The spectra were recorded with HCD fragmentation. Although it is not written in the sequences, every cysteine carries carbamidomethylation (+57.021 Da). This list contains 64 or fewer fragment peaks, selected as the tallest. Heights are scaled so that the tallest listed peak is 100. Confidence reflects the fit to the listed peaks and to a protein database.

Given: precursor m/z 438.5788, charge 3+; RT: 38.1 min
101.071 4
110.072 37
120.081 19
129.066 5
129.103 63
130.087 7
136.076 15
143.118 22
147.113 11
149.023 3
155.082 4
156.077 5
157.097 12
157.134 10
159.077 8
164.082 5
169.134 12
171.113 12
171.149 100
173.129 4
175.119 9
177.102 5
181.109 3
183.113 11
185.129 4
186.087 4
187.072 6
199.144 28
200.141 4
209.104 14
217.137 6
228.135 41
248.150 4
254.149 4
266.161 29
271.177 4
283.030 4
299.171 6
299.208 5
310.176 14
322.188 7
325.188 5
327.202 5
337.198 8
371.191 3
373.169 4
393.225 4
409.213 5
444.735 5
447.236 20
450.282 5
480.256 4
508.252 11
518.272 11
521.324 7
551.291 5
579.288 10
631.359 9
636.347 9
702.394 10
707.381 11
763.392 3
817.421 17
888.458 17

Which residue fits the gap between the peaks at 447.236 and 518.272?
The spacing of 71.036 matches alanine (A), whose residue mass is 71.037.

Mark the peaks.
310.176 is y2, 447.236 is y3, 518.272 is y4, 631.359 is y5, 702.394 is y6, 817.421 is y7, 409.213 is y7^2, 888.458 is y8, 444.735 is y8^2, 199.144 is b2, 327.202 is b4, 171.149 is a2, 299.208 is a4, 228.135 is int. VAG, 299.171 is int. AGVA, 322.188 is int. LAH, 337.198 is int. AHK, 371.191 is int. AN[Deamidated]AL, 393.225 is int. ALAH, 450.282 is int. LAHK, 110.072 is immonium H, 136.076 is immonium Y

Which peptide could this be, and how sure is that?
VVAGVAN[Deamidated]ALAHKY
Est. probability: 99%

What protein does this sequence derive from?
Hemoglobin subunit delta (HBD, P02042), residues 134 to 146 (not unique: other genes encoding it, 1).